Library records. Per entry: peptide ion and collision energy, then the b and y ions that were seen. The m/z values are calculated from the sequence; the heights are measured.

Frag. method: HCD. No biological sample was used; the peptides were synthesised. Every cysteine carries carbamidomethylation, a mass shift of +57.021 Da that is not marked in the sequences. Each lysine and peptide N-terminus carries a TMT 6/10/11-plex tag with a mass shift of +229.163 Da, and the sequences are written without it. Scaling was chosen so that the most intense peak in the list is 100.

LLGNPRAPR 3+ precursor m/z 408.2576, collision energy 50
175.12 68 y1
272.17 35 y2
298.68 4 y5++
343.21 32 y3
343.25 100 b1
384.22 1 y7++
456.34 28 b2
513.36 20 b3
596.36 1 y5
627.40 7 b4
767.43 1 y7

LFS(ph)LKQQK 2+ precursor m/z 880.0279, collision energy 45
343.25 100 b1
376.28 81 y1
490.32 46 b2
504.33 41 y2
551.87 5 y5++
632.39 35 y3
989.65 15 y4
1102.73 6 y5

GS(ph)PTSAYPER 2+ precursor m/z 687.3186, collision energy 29
175.12 31 y1
287.19 7 b1
304.16 1 y2
401.21 23 y3
454.19 68 b2
564.28 11 y4
635.31 10 y5
652.29 2 b4
722.35 10 y6
810.36 3 b6
920.45 100 y8
973.42 14 b7
1199.52 5 b9

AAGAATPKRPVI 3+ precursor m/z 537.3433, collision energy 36
132.10 6 y1
231.17 11 y2
301.21 44 b1
328.22 28 y3
372.24 22 b2
429.27 22 b3
469.82 28 y6++
484.32 67 y4
520.34 11 y7++
555.86 6 y8++
563.85 39 b8++
571.34 100 b5
591.38 6 y9++
619.89 39 y10++
641.90 6 b9++
655.41 50 y11++
672.39 39 b6
938.63 11 y6

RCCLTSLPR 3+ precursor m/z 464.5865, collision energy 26
175.12 39 y1
193.64 5 b1++
272.17 16 y2
273.65 21 b2++
353.67 16 b3++
385.26 9 y3
410.21 11 b4++
460.74 12 b5++
472.29 48 y4
503.74 3 y8++
504.25 45 b6++
546.30 16 b2
560.79 100 b7++
573.34 73 y5
609.32 18 b8++
686.42 16 y6
846.45 5 y7
1006.48 3 y8
1007.50 7 b6